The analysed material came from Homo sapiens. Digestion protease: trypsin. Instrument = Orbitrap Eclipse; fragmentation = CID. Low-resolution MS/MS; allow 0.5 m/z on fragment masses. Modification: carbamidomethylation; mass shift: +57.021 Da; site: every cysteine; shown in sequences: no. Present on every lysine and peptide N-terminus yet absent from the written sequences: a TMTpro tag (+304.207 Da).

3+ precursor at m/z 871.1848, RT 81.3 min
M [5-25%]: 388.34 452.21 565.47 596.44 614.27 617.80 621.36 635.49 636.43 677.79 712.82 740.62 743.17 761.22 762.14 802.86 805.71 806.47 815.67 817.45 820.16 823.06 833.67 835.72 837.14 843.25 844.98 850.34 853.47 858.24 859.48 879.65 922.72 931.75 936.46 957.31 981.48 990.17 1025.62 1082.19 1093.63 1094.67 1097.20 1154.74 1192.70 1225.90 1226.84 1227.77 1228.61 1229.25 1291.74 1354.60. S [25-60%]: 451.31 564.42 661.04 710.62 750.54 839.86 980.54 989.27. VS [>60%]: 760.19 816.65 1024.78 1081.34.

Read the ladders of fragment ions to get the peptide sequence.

Precursor m/z = 871.1848, charge = 3+, neutral mass = 2610.533 Da.

Stepping through the y ions from the C-terminus, beginning from water plus a proton (19.018):
y1 451.31: +432.29 = K(+304.21)
y2 564.42: +113.11 = L/I
y3 635.49: +71.07 = A
y4 750.54: +115.05 = D
y5 879.65: +129.11 = E
y6 980.54: +100.89 = T
y7 1093.63: +113.09 = L/I
y8 1192.70: +99.07 = V
y9 1291.74: +99.04 = V
Beyond the last y ion, up to the whole peptide (MH+): 1319.80 = a gap that this step does not resolve

What the steps support is [1319.80 Da]VVLTEDALK; they leave the rest open. L is written for L/I.

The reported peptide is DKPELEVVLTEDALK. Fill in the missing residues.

Gap 1319.80 -> (tmtpro)-DK(tmtpro)PELE (1319.758)
Whole peptide: calculated 2610.530 Da, measured 2610.533.

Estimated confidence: firm, 99%
Peak identities:
* 1024.78 = b13²⁺
* 760.19 = b8²⁺
* 1081.34 = b14²⁺
* 816.65 = b9²⁺
* 989.27 = b12²⁺
* 710.62 = b7²⁺
* 451.31 = y1
* 564.42 = y2
* 750.54 = y4
* 980.54 = y6
* 661.04 = b6²⁺
* 635.49 = y3
* 922.72 = b11-H2O²⁺
* 931.75 = b11²⁺
* 1093.63 = y7
* 981.48 = y6 13C
* 636.43 = y3 13C
* 565.47 = y2 13C
* 823.06 = y12-H2O²⁺
* 1094.67 = y7 13C
* 452.21 = y1 13C
* 1291.74 = y9
* 1192.70 = y8
* 858.24 = b10-H2O²⁺
* 596.44 = b5²⁺
* 879.65 = y5